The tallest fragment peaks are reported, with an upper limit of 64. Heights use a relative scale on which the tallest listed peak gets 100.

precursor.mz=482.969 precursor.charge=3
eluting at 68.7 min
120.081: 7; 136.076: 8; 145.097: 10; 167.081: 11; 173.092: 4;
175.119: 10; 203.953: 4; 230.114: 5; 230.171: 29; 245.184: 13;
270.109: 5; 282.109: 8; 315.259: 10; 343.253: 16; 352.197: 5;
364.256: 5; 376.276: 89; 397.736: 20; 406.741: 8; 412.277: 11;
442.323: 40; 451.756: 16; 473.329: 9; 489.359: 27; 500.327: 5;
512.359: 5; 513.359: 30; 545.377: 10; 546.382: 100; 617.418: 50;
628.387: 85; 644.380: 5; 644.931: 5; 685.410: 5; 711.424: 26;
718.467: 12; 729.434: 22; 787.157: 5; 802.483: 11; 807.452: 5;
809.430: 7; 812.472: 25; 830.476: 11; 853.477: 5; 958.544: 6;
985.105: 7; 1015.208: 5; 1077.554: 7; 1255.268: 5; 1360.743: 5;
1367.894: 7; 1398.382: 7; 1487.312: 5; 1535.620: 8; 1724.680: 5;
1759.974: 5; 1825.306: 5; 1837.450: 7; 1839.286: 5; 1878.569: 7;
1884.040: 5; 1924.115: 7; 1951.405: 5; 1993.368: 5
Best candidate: (+229.16)-LVADTTAGLK(+229.16), 0.99
Modified residues: a TMT 6/10/11-plex tag on the N-terminus and a TMT 6/10/11-plex tag on K10; Calculated monoisotopic mass: 1445.8859 Da; Bond coverage: 9 of 9; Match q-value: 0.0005; Source protein: Serine--glyoxylate transaminase (Synpcc7942_0191, Q31RU6); Protein positions: 38-47; Residues whose order the peaks leave open: none
Peak labels: 376.276 = y1 | 489.359 = y2 | 245.184 = y2^2+ | 546.382 = y3 | 617.418 = y4 | 718.467 = y5 | 343.253 = b1 | 442.323 = b2 | 513.359 = b3 | 628.387 = b4 | 729.434 = b5 | 830.476 = b6 | 958.544 = b8 | 802.483 = y6-NH3 | 711.424 = b5-H2O | 812.472 = b6-H2O | 315.259 = a1 | 145.097 = internal TA-CO | 173.092 = internal TA | 230.114 = internal TAG | 230.171 = intact tag

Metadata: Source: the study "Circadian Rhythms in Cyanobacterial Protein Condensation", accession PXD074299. Sampled organism(s): Synechococcus elongatus PCC 7942 = FACHB-805. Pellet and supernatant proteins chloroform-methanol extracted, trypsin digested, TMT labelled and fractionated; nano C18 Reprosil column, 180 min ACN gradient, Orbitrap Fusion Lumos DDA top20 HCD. Sample conditions: strain: PCC 7942; time: dusk; extract: insoluble pellet fraction. The peptides come from proteins digested with trypsin. The measurements used Orbitrap Fusion Lumos as the mass spectrometer and HCD for fragmentation.